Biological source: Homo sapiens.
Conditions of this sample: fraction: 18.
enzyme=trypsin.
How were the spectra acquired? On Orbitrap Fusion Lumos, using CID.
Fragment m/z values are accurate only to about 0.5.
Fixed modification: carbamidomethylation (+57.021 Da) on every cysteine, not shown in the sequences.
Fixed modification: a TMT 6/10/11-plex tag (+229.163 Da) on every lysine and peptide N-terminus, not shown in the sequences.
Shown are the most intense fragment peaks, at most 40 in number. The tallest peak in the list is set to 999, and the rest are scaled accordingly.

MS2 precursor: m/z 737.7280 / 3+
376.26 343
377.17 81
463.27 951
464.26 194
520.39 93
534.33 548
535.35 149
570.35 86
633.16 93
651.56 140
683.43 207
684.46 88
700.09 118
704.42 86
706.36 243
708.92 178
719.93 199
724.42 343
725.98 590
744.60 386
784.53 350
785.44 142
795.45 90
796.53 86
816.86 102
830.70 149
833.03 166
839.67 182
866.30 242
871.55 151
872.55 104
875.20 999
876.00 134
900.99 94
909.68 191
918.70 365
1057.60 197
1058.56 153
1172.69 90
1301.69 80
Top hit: VLQLTSWDEDAW[Trp->Kynurenin]ASK, probability 90%
Chemical formula: C94[13C]8H157N21[15N]2O31 | Calculated monoisotopic mass: 2210.1625 Da | Precursor mass error: -0.1 ppm | Intensity explained: 79% | Bond coverage: 12 of 14 | Source protein: Vinculin (VCL, P18206) | Residues: 247-261
Peak identities: y1 +K at 376.26; y2 +S at 463.27; y3 +A at 534.33; y4 +W[Trp->Kynurenin] at 724.42; y5 +A at 795.45; b3 +VLQ at 570.35; b4 +L at 683.43; b5 +T at 784.53; b6 +S at 871.55; b7 +W at 1057.60; b8 +D at 1172.69; b9 +E at 1301.69; b9++ at 651.56; b10++ +D at 708.92; b11++ +A at 744.60; b12++ +W[Trp->Kynurenin] at 839.67; b13++ +A at 875.20; b14++ +S at 918.70; y4-H2O at 706.36; b10-H2O++ at 700.09; b14-H2O++ at 909.68; y7++ or b7-H2O++ at 520.39; y1 isotope at 377.17; y2 isotope at 464.26; y3 isotope at 535.35; b4 isotope at 684.46; b5 isotope at 785.44; b6 isotope at 872.55; b7 isotope at 1058.56